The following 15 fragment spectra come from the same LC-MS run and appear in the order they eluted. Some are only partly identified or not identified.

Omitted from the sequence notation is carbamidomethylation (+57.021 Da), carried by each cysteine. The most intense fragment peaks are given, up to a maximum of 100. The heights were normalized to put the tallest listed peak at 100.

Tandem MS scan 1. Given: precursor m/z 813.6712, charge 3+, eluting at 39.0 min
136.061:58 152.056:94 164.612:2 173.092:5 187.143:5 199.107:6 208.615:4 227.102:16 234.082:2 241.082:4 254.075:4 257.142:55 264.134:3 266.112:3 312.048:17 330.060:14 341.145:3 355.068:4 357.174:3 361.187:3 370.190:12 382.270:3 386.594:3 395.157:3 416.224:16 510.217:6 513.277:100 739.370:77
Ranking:
1. EEGPPPPS(+79.97)PDGASSDAEPEPPSGR (very low, 30%)
2. EEGPPPPSPDGASS(+79.97)DAEPEPPSGR (very low, 15%)
3. EEGPPPPSPDGAS(+79.97)SDAEPEPPSGR (very low, 10%)
The site of the modification is ambiguous.
Fragment matches (best match): 416.22 = y(4); 208.62 = y(4) 2+; 513.28 = y(5); 257.14 = y(5) 2+; 739.37 = y(7); 370.19 = y(7) 2+; 510.22 = b(5); 361.19 = y(7)-H2O 2+; 241.08 = b(2)-H2O; 395.16 = b(4)-H2O; 199.11 = internal-EP-CO; 227.10 = internal-EP; 341.15 = internal-PDGA

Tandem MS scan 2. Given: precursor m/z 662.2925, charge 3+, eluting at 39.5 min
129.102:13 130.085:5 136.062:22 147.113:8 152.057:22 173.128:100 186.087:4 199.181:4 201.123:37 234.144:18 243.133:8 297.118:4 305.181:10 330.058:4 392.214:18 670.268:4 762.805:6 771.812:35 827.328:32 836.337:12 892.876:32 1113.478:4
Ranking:
1. SLLEGQEDHY(+79.97)NNLSASK (very high, 98%)
Precursor error: -0.9 ppm
Matched intensity: 86%
Bonds covered: 8 of 16
Order not fixed by the main ion series: S1-L2, G5-D8, H9-L13
Fragment matches: 147.11 = y(1); 234.14 = y(2); 305.18 = y(3); 392.21 = y(4); 1113.48 = y(9); 771.81 = y(13) 2+; 836.34 = y(14) 2+; 892.88 = y(15) 2+; 201.12 = b(2); 129.10 = y(1)-H2O; 130.09 = y(1)-NH3; 670.27 = y(11)-H2O 2+; 762.81 = y(13)-H2O 2+; 827.33 = y(14)-H2O 2+; 173.13 = a(2); 186.09 = internal-GQ; 243.13 = internal-LE

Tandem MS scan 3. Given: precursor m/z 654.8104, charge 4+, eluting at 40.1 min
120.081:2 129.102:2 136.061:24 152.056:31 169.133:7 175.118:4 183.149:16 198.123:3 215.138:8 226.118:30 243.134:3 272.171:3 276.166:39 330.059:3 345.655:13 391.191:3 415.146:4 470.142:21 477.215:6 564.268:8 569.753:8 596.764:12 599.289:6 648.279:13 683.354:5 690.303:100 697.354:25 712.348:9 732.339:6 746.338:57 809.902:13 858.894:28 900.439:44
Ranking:
1. RVS(+79.97)EVEEEKEPVPQPLPSDDTR (high, 90%)
Precursor error: +0.3 ppm
Matched intensity: 69%
Bonds covered: 7 of 21
Order not fixed by the main ion series: R1-E10, P11-V12, P13-Q14, P15-L16, P17-D19
Fragment matches: 175.12 = y(1); 276.17 = y(2); 391.19 = y(3); 690.30 = y(6); 345.66 = y(6) 2+; 900.44 = y(8); 648.28 = b(10) 2+; 746.34 = b(12) 2+; 858.89 = b(14) 2+; 120.08 = b(2)-NH3 2+; 599.29 = b(10)-H3PO4 2+; 697.35 = b(12)-H3PO4 2+; 809.90 = b(14)-H3PO4 2+; 198.12 = internal-PQ-CO; 226.12 = internal-PQ; 415.15 = internal-PSDD

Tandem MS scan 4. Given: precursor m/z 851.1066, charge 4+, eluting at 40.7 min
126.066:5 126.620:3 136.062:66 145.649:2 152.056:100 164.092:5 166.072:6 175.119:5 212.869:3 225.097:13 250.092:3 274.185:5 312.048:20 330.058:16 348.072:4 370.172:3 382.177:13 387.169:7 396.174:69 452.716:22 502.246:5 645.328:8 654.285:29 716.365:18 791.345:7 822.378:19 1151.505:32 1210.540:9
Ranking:
1. HSSDINHLVTQGRES(+79.97)PEGS(+79.97)YTDDANQEVR (very low, 35%)
2. HSSDINHLVT(+79.97)QGRES(+79.97)PEGSYTDDANQEVR (very low, 15%)
3. HSSDINHLVTQGRES(+79.97)PEGSY(+79.97)TDDANQEVR (very low, 10%)
4. HSSDINHLVTQGRES(+79.97)PEGSYT(+79.97)DDANQEVR (very low, 10%)
The site of the modification is ambiguous.
Fragment matches (best match): 175.12 = y(1); 274.19 = y(2); 645.33 = y(5); 716.37 = y(6); 1210.54 = y(10); 225.10 = b(2); 654.29 = b(6); 791.35 = b(7); 396.17 = b(7) 2+; 452.72 = b(8) 2+; 502.25 = b(9) 2+; 387.17 = b(7)-H2O 2+

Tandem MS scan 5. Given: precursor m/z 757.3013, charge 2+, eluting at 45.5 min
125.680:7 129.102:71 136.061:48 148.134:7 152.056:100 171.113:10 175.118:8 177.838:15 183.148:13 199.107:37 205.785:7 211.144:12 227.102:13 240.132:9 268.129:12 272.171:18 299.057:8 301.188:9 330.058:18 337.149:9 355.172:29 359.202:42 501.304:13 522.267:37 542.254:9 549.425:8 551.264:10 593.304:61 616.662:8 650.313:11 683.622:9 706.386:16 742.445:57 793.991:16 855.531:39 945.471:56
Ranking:
1. TPS(+79.97)SSS(+79.97)TLAYSPR (very low, 20%)
2. TPS(+79.97)SS(+79.97)STLAYSPR (very low, 20%)
3. TPSSS(+79.97)S(+79.97)TLAYSPR (very low, 10%)
4. TPS(+79.97)S(+79.97)SSTLAYSPR (very low, 10%)
The site of the modification is ambiguous.
Fragment matches (best match): 175.12 = y(1); 272.17 = y(2); 359.20 = y(3); 522.27 = y(4); 593.30 = y(5); 706.39 = y(6); 199.11 = b(2); 268.13 = b(3)-H3PO4; 171.11 = a(2)

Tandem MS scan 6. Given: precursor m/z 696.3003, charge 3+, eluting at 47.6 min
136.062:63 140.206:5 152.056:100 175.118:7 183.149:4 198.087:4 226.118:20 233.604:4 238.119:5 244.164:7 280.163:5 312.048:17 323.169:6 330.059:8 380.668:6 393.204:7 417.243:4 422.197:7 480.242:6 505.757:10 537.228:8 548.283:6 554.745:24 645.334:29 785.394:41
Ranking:
1. T(+79.97)PASTPVSGTPQAS(+79.97)PMIER (low, 45%)
2. TPAST(+79.97)PVSGTPQAS(+79.97)PMIER (very low, 20%)
3. TPASTPVSGT(+79.97)PQAS(+79.97)PMIER (very low, 10%)
4. TPAS(+79.97)TPVSGTPQAS(+79.97)PMIER (very low, 10%)
The site of the modification is ambiguous.
Fragment matches (best match): 175.12 = y(1); 417.24 = y(3); 548.28 = y(4); 645.33 = y(5); 323.17 = y(5) 2+; 554.75 = y(9) 2+; 785.39 = y(7)-H3PO4; 393.20 = y(7)-H3PO4 2+; 505.76 = y(9)-H3PO4 2+

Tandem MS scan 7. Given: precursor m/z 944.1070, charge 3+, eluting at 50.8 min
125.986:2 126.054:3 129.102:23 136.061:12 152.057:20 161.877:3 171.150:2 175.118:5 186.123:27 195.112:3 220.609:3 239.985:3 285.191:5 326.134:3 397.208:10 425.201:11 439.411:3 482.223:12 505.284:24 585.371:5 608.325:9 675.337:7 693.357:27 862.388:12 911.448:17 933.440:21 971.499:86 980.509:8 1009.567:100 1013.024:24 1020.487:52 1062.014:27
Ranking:
1. (-17.03)-QDVVGKT(+79.97)PPSTTVGSHS(+79.97)PPETPVLTR (moderate, 80%)
Fragment matches: 175.12 = y(1); 585.37 = y(5); 1009.57 = y(9); 505.28 = y(9) 2+; 1020.49 = y(19) 2+; 326.13 = b(3); 425.20 = b(4); 482.22 = b(5); 186.12 = y(3)-H2O 2+; 608.33 = y(11)-H3PO4 2+; 971.50 = y(19)-H3PO4 2+; 1062.01 = y(20)-H3PO4 2+; 693.36 = b(7)-H3PO4; 862.39 = b(17)-H3PO4 2+; 397.21 = a(4); 911.45 = precursor-H3PO4 3+; 195.11 = internal-PP; 285.19 = internal-VGK

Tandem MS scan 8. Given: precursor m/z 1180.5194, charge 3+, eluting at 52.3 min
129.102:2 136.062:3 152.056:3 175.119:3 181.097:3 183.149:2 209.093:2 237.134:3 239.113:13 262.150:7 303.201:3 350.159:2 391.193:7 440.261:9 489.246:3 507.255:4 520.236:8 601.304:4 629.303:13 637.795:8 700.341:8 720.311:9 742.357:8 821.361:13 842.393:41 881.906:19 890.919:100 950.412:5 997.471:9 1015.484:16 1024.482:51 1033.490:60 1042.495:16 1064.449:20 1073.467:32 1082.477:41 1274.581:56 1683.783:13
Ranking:
1. APVS(+79.97)STESVIQSNT(+79.97)PTPPPSQPLNETAEEESR (very low, 15%)
2. APVSS(+79.97)TESVIQSNT(+79.97)PTPPPSQPLNETAEEESR (very low, 15%)
3. APVSSTES(+79.97)VIQSNT(+79.97)PTPPPSQPLNETAEEESR (very low, 10%)
4. APVSST(+79.97)ESVIQSNT(+79.97)PTPPPSQPLNETAEEESR (very low, 5%)
The site of the modification is ambiguous.
Fragment matches (best match): 175.12 = y(1); 262.15 = y(2); 391.19 = y(3); 520.24 = y(4); 720.31 = y(6); 821.36 = y(7); 950.41 = y(8); 1064.45 = y(9); 1274.58 = y(11); 637.80 = y(11) 2+; 1683.78 = y(15); 842.39 = y(15) 2+; 890.92 = y(16) 2+; 881.91 = y(16)-H2O 2+; 507.26 = internal-PPPSQ

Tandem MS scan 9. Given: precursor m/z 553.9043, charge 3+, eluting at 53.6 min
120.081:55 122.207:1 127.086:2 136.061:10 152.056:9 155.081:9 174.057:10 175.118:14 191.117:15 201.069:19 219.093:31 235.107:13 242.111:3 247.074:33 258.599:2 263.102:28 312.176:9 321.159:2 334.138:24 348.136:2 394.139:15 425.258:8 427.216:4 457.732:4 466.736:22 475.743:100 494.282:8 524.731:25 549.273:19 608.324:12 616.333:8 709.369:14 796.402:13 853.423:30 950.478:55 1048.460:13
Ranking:
1. MDFAFPGSTNS(+79.97)LHR (very high, 98%)
Precursor error: -0.1 ppm
Matched intensity: 79%
Bonds covered: 6 of 13
Order not fixed by the main ion series: M1-D2, A4-F5, P6-S11
Fragment matches: 175.12 = y(1); 312.18 = y(2); 425.26 = y(3); 1048.46 = y(9); 524.73 = y(9) 2+; 247.07 = b(2); 394.14 = b(3); 494.28 = y(4)-H3PO4; 608.32 = y(5)-H3PO4; 709.37 = y(6)-H3PO4; 796.40 = y(7)-H3PO4; 853.42 = y(8)-H3PO4; 427.22 = y(8)-H3PO4 2+; 950.48 = y(9)-H3PO4; 475.74 = y(9)-H3PO4 2+; 549.27 = y(10)-H3PO4 2+; 127.09 = internal-PG-CO; 155.08 = internal-PG; 235.11 = internal-DF-CO; 242.11 = internal-PGS; 263.10 = internal-DF; 334.14 = internal-DFA; 120.08 = imm. F

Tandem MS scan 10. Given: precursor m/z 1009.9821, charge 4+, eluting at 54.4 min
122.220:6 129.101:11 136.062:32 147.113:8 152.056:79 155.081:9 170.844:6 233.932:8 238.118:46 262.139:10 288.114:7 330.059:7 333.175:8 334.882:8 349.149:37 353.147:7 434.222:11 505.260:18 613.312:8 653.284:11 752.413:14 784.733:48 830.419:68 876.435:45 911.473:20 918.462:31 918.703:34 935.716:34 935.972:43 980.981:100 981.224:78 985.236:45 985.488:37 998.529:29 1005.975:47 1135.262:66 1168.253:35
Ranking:
1. EAS(+79.97)PAPLAQGEPGREDLPTRLPALGEAHVS(+79.97)PEVATADK (low, 50%)
2. EASPAPLAQGEPGREDLPT(+79.97)RLPALGEAHVS(+79.97)PEVATADK (very low, 5%)
The site of the modification is ambiguous.
Fragment matches (best match): 147.11 = y(1); 262.14 = y(2); 333.18 = y(3); 434.22 = y(4); 505.26 = y(5); 830.42 = y(8); 784.73 = y(22) 3+; 129.10 = y(1)-H2O; 985.49 = precursor-H3PO4 4+

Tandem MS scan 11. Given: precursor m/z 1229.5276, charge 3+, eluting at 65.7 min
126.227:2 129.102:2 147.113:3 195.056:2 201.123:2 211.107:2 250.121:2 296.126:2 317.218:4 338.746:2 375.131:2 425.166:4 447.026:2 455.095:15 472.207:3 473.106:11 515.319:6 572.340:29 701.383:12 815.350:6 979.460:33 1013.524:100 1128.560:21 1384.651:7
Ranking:
1. EVDPSTGELQSLQMPES(+79.97)EGPS(+79.97)SLDPSQEGPTGLK (very low, 25%)
2. EVDPSTGELQSLQMPES(+79.97)EGPSS(+79.97)LDPSQEGPTGLK (very low, 25%)
3. EVDPSTGELQSLQMPESEGPS(+79.97)S(+79.97)LDPSQEGPTGLK (very low, 20%)
4. EVDPSTGELQS(+79.97)LQMPESEGPS(+79.97)SLDPSQEGPTGLK (very low, 5%)
The site of the modification is ambiguous.
Fragment matches (best match): 147.11 = y(1); 317.22 = y(3); 515.32 = y(5); 572.34 = y(6); 701.38 = y(7); 1013.52 = y(10); 1128.56 = y(11); 815.35 = b(8); 1384.65 = b(13); 129.10 = y(1)-H2O; 211.11 = b(2)-H2O; 201.12 = a(2); 472.21 = internal-PSTGE

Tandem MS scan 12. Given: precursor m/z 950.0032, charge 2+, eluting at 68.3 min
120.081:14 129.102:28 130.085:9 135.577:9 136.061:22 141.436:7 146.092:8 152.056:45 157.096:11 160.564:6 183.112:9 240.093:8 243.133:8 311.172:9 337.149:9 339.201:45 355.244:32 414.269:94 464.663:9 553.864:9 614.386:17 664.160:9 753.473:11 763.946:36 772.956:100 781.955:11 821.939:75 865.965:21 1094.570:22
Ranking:
1. QQPPLGPSSS(+79.97)LLSLPGLK (very low, 30%)
2. QQPPLGPSS(+79.97)SLLSLPGLK (very low, 15%)
3. QQPPLGPS(+79.97)SSLLSLPGLK (very low, 10%)
The site of the modification is ambiguous.
Fragment matches (best match): 414.27 = y(4); 614.39 = y(6); 1094.57 = y(10); 821.94 = y(16) 2+; 129.10 = y(1)-H2O; 130.09 = y(1)-NH3; 772.96 = y(16)-H3PO4 2+; 337.15 = b(3)-NH3

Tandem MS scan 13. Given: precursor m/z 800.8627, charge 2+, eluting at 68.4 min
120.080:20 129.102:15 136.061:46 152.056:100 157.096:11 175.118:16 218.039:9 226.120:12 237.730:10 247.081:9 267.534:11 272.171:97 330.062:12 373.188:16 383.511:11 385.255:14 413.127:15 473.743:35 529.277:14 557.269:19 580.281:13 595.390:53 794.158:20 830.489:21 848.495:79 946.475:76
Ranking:
1. GVS(+79.97)MSLPSS(+79.97)PLLPR (low, 55%)
2. GVSMS(+79.97)LPSS(+79.97)PLLPR (very low, 25%)
3. GVS(+79.97)MSLPS(+79.97)SPLLPR (very low, 10%)
The site of the modification is ambiguous.
Fragment matches (best match): 175.12 = y(1); 272.17 = y(2); 385.26 = y(3); 595.39 = y(5); 946.48 = y(8); 473.74 = y(8) 2+; 157.10 = b(2); 848.50 = y(8)-H3PO4; 226.12 = b(3)-H3PO4; 557.27 = b(6)-H3PO4; 129.10 = a(2)

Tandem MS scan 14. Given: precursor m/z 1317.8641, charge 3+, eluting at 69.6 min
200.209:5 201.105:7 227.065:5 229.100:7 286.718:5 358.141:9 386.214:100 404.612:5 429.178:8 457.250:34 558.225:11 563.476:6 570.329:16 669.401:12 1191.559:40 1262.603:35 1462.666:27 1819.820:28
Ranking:
1. LAS(+79.97)YLS(+79.97)GCHGEDGGDDGLPAPMEAEAYEDDVLAPGGR (very low, 25%)
2. LASY(+79.97)LS(+79.97)GCHGEDGGDDGLPAPMEAEAYEDDVLAPGGR (very low, 15%)
3. LAS(+79.97)Y(+79.97)LSGCHGEDGGDDGLPAPMEAEAYEDDVLAPGGR (very low, 15%)
The site of the modification is ambiguous.
Fragment matches (best match): 386.21 = y(4); 457.25 = y(5); 570.33 = y(6); 669.40 = y(7); 1191.56 = y(11); 1262.60 = y(12); 1462.67 = y(14); 1819.82 = y(17); 201.11 = internal-PM-CO; 229.10 = internal-PM; 358.14 = internal-PME; 429.18 = internal-APME; 558.23 = internal-PMEAE

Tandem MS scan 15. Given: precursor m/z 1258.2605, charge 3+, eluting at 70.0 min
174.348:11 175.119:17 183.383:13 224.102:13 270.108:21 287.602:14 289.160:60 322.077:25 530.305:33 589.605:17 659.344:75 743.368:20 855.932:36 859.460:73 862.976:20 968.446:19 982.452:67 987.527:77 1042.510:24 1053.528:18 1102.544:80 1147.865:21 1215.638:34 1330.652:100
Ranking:
1. FPGDQVVNGAGPELSTGPSPGS(+79.97)PTLDIDQSIEQLNR (moderate, 65%)
2. FPGDQVVNGAGPELSTGPS(+79.97)PGSPTLDIDQSIEQLNR (very low, 20%)
The site of the modification is ambiguous.
Fragment matches (best match): 175.12 = y(1); 289.16 = y(2); 530.31 = y(4); 659.34 = y(5); 859.46 = y(7); 987.53 = y(8); 1102.54 = y(9); 1215.64 = y(10); 1330.65 = y(11); 743.37 = b(7); 855.93 = y(15)-H3PO4 2+; 1053.53 = y(20)-H3PO4 2+; 968.45 = b(10)-NH3; 270.11 = internal-PGD; 322.08 = internal-PGS(+79.97)

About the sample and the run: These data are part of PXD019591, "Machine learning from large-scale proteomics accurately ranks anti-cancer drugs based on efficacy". The analysed material came from Homo sapiens. Conditions of this sample: material: cancer cell line. The peptides result from digestion with trypsin. Instrument used: Q Exactive Plus.